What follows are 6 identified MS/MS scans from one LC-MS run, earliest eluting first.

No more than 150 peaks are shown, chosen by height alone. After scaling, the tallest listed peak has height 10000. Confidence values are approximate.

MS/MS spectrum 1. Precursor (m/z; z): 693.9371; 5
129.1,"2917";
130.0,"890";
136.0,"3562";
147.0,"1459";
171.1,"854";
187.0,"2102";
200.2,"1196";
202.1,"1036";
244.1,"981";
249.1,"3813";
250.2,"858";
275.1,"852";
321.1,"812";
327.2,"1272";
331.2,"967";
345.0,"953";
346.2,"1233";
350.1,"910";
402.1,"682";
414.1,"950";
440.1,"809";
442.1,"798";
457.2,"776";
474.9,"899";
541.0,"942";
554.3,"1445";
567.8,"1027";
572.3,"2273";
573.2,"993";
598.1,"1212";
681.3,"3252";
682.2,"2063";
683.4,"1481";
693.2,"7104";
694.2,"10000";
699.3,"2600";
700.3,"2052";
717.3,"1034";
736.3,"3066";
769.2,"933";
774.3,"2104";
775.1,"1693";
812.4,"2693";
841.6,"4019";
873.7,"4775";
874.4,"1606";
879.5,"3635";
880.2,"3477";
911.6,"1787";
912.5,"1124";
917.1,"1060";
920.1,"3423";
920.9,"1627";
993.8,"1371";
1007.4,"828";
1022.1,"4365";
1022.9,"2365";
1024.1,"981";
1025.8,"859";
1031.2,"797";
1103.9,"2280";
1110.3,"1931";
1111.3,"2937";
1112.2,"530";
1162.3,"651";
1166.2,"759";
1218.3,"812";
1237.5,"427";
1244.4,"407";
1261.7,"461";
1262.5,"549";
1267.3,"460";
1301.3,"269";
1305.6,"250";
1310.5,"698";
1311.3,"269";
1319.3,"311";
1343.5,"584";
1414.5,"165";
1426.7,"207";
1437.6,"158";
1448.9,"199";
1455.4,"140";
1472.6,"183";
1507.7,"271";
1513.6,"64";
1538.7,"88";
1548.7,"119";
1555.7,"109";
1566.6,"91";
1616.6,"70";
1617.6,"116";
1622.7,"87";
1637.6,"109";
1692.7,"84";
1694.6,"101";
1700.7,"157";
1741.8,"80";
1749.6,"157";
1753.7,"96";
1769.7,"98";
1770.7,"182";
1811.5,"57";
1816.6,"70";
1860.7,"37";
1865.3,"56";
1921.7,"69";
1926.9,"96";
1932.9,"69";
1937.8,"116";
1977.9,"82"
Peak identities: 129.1 y1-H2O, 136.0 immonium Y, 147.0 y1, 171.1 b2, 200.2 a3, 275.1 y2, 346.2 y3, 440.1 b5-H2O, 457.2 y4-H2O, 572.3 y5, 573.2 y5 isotope, 699.3 b8-H2O, 717.3 b8, 736.3 y20+++, 812.4 b9-H2O or y22+++, 841.6 y23+++, 879.5 y24+++, 920.1 y17++, 993.8 y18++, 1022.1 y19++, 1103.9 y20++, 1218.3 y22++, 1261.7 y23++, 1555.7 y29++, 1741.8 b18
Ranking: {"IGGETGTTINSNDYGFGGQKRPLDDGDQPEAKK": "confident"}
Mods: none | Mass error: +1.4 ppm | Explained intensity: 34% | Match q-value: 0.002 | Precursor neutral mass: 3464.649 Da

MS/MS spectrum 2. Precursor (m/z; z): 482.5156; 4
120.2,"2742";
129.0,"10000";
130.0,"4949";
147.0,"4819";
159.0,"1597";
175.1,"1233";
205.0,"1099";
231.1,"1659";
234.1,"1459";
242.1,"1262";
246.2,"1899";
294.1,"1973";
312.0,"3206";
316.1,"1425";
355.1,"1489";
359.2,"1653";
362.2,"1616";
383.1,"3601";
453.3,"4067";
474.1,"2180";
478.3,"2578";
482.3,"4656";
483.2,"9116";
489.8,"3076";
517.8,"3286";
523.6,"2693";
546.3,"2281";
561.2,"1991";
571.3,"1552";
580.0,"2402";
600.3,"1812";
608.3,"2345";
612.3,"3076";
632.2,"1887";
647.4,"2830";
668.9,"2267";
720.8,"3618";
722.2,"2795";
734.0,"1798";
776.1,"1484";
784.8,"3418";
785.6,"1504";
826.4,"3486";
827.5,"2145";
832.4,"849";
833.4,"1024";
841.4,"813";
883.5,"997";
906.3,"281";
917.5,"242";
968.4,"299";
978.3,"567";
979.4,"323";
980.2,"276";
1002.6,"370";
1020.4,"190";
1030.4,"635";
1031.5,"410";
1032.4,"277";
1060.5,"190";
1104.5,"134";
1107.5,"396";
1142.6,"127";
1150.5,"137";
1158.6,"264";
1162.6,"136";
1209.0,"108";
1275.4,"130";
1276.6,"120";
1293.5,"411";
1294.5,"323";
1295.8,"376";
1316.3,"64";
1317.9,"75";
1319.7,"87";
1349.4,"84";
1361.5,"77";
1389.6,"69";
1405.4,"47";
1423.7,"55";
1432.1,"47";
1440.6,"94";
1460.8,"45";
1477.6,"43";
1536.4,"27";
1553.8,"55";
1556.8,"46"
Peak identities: 120.2 immonium F, 129.0 y1-H2O, 147.0 y1, 246.2 y2, 316.1 b3-NH3, 359.2 y3, 474.1 y4, 478.3 p-H2O++++, 489.8 y13+++, 561.2 y5, 571.3 b10-H2O++ or b10-NH3++, 580.0 b10++, 612.3 y11++, 632.2 y6, 668.9 y12++, 776.1 b14-H2O++, 784.8 b14++, 826.4 y15++, 832.4 b15-H2O++, 841.4 b15++, 917.5 b8, 1002.6 a9, 1030.4 b9, 1031.5 b9 isotope, 1158.6 b10, 1295.8 b11
Ranking: {"KFGEEIGRLQHASDLVK": "confident"}
Mods: none | Mass error: +0.5 ppm | Explained intensity: 42% | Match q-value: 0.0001 | Precursor neutral mass: 1926.033 Da

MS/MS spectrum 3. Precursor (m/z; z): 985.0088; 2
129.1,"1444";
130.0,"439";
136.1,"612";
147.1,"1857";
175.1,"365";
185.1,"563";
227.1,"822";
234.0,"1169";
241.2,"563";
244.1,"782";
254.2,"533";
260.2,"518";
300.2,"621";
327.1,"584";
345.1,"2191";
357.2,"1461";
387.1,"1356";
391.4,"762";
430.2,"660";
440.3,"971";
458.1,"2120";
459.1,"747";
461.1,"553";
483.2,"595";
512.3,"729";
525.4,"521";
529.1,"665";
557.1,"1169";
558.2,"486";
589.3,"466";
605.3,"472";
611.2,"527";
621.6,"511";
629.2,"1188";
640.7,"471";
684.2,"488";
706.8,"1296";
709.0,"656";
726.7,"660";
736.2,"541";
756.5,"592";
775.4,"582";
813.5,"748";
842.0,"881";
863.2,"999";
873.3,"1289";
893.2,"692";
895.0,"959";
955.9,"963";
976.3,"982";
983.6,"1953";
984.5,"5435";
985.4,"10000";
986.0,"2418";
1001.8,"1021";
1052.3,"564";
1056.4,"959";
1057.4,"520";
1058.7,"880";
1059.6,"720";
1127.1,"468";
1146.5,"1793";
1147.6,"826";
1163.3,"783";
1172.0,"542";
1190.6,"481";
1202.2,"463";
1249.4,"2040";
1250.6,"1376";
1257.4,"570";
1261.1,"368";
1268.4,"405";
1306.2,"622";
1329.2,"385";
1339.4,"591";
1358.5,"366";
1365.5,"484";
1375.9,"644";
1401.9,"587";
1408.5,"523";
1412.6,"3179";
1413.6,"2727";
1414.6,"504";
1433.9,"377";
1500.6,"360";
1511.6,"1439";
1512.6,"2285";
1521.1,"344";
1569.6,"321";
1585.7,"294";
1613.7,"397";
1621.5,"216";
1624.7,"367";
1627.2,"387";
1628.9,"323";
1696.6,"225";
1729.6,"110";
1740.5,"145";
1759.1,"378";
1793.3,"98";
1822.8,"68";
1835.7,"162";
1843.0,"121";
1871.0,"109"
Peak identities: 129.1 y1-H2O, 136.1 immonium Y, 147.1 y1, 260.2 y2, 327.1 b4-H2O, 345.1 b4, 357.2 y3, 430.2 a5, 440.3 y4-H2O or b5-H2O, 458.1 b5 or y4, 529.1 a6, 557.1 b6, 558.2 b6 isotope, 706.8 y12++, 1146.5 y10, 1147.6 y10 isotope, 1249.4 y11, 1365.5 b13-H2O, 1412.6 y12, 1413.6 y12 isotope, 1511.6 b14 or y13, 1624.7 y14, 1822.8 b17
Ranking: {"ASGEIVYCGQVFEKTPLK": "confident"}
Mods: none | Mass error: +0.2 ppm | Explained intensity: 30% | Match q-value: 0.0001 | Precursor neutral mass: 1968.003 Da

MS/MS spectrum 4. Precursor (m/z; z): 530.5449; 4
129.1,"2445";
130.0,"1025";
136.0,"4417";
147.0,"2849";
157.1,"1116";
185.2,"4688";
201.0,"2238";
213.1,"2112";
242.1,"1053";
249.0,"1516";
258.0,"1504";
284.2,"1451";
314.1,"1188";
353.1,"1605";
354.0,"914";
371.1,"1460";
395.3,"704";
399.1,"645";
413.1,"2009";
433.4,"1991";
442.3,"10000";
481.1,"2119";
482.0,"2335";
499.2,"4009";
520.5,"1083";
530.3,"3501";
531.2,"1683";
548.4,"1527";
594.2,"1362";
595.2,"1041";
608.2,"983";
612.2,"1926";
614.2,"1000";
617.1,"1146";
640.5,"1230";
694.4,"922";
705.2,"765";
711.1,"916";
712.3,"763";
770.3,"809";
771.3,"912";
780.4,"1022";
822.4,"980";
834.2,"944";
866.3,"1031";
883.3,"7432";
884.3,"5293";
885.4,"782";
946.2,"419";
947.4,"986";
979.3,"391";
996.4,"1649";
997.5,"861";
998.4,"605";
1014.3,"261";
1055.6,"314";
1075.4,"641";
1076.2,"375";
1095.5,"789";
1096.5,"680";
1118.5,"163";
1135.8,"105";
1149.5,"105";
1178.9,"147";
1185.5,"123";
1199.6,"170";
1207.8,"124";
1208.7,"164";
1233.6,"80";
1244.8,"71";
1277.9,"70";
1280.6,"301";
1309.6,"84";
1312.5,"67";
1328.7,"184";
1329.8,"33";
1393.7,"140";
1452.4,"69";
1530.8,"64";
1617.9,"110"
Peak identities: 129.1 y1-H2O, 147.0 y1, 242.1 b2, 258.0 y2-H2O, 353.1 b3-NH3, 442.3 y7++, 481.1 b4-H2O, 499.2 b4, 548.4 y9++, 594.2 b5-H2O, 612.2 b5, 640.5 y11++, 705.2 y12++, 822.4 b7-H2O, 866.3 y7-NH3 or y15-H2O++, 883.3 y7, 884.3 y7 isotope, 979.3 y8-NH3, 996.4 y8, 997.5 y8 isotope, 1095.5 y9, 1096.5 y9 isotope
Ranking: {"QIQELVEAIVLPMNHKEK": "confident"}
Mods: none | Mass error: -0.1 ppm | Explained intensity: 49% | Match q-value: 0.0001 | Precursor neutral mass: 2118.150 Da

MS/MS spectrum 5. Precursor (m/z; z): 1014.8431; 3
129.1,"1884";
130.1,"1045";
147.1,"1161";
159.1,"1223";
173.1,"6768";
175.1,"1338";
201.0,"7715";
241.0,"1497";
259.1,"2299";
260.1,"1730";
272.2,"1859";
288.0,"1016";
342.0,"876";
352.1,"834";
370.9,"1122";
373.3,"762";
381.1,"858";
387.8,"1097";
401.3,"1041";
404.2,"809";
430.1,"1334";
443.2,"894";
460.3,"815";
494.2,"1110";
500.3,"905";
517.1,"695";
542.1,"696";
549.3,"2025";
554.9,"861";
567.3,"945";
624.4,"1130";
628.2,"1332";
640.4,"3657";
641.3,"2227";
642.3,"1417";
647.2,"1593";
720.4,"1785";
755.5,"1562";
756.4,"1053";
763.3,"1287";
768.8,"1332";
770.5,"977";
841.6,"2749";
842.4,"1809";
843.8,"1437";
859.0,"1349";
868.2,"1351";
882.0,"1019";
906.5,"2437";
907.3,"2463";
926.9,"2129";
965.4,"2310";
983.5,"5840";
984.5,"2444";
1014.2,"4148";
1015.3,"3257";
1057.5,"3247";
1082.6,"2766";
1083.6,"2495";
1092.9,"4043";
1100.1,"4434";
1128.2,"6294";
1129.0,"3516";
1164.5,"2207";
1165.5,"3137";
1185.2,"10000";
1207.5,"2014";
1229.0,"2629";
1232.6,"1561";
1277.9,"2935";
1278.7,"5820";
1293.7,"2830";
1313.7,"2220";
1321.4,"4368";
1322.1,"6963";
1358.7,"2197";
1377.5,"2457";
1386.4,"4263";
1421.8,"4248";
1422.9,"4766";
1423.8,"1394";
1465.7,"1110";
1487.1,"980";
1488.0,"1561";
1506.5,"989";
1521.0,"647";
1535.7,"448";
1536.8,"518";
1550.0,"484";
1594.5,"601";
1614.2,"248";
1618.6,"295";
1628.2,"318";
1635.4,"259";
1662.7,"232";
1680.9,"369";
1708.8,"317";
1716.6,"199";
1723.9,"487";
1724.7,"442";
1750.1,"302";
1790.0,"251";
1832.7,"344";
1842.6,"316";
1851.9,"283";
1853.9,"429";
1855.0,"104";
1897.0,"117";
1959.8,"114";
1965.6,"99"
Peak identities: 159.1 immonium W, 173.1 a2, 175.1 y1, 201.0 b2, 272.2 b3, 401.3 b4, 549.3 y4, 763.3 y6, 768.8 y13++, 926.9 y16++, 965.4 y8, 983.5 y17++, 1057.5 y18++, 1092.9 y19++, 1128.2 y20++, 1185.2 y21++, 1207.5 y10, 1322.1 y23++, 1386.4 y24++, 1421.8 y25++, 1535.7 y13, 1536.8 y13 isotope, 1723.9 y15, 1724.7 y15 isotope
Ranking: {"SLAESWNAAFLESTAKENQTTVDVFKR": "confident"}
Mods: none | Mass error: -0.6 ppm | Explained intensity: 38% | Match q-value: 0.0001 | Source protein: GTP-binding protein Rheb (rheb.L, Q7ZYE5) | Protein's organism: Xenopus laevis | Precursor neutral mass: 3041.507 Da

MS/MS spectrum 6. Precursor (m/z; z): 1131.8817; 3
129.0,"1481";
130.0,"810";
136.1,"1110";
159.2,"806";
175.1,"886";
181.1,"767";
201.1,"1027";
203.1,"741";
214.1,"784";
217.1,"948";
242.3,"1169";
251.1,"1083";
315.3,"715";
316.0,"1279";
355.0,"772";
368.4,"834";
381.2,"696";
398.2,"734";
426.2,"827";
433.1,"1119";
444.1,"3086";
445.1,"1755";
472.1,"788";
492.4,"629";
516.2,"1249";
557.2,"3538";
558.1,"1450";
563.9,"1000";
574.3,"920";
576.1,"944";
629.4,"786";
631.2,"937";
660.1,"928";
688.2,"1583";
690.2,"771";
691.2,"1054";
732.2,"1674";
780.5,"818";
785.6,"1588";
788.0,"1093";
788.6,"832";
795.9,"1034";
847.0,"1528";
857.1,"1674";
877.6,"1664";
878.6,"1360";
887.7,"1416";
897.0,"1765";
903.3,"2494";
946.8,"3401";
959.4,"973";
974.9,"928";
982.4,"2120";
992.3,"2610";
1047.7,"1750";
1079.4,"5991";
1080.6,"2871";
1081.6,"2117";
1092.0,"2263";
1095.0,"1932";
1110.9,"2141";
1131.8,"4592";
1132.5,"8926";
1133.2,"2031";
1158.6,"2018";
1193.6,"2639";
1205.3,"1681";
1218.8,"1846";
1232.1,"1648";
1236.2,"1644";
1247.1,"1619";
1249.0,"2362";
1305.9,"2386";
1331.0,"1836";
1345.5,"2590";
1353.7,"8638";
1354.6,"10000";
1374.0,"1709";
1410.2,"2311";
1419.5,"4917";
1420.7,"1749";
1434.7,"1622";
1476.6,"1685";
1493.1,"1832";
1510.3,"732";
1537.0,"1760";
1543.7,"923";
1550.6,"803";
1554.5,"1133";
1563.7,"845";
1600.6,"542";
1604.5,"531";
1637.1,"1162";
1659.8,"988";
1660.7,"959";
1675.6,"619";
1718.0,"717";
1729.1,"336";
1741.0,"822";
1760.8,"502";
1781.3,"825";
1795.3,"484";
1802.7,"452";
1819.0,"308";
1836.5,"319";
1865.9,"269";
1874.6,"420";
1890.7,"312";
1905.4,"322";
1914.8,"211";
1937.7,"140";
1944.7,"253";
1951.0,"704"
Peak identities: 175.1 y1, 203.1 b2, 316.0 b3, 444.1 b4, 472.1 y4-NH3, 557.2 b5, 558.1 b5 isotope, 631.2 y6, 688.2 b6, 732.2 y7, 946.8 y25+++, 959.4 b17-H2O++, 1079.4 y10, 1080.6 y10 isotope, 1205.3 y21++, 1249.0 y22++, 1353.7 y24++, 1410.2 y25-H2O++, 1419.5 y25++, 1476.6 a13, 1659.8 y15, 1660.7 y15 isotope
Ranking: {"SDLQLMPLSFEKDDDSNEHISFITAASNLR": "confident"}
Mods: none | Mass error: +1.1 ppm | Explained intensity: 30% | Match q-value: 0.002 | Precursor neutral mass: 3392.623 Da

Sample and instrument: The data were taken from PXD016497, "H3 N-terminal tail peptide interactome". Organism(s): Xenopus laevis. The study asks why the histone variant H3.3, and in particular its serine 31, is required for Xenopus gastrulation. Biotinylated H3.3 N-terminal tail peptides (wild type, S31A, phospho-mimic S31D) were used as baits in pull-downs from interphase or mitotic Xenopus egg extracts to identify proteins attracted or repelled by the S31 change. Streptavidin beads carrying biotinylated H3.3 tail peptides incubated with interphase or mitotic egg extracts, washed, on-bead trypsin/LysC digestion, C18 StageTip desalting; RSLCnano nanoLC coupled to an Orbitrap Fusion Tribrid; Sequest HF search (Proteome Discoverer). Conditions of this sample: material: egg extract; extract: biotinylated H3.3 N-terminal tail peptide pull-down, streptavidin beads. The digesting enzyme was trypsin. The fragmentation method was HCD. Fragments were measured at unit resolution, so match them within 0.5 m/z.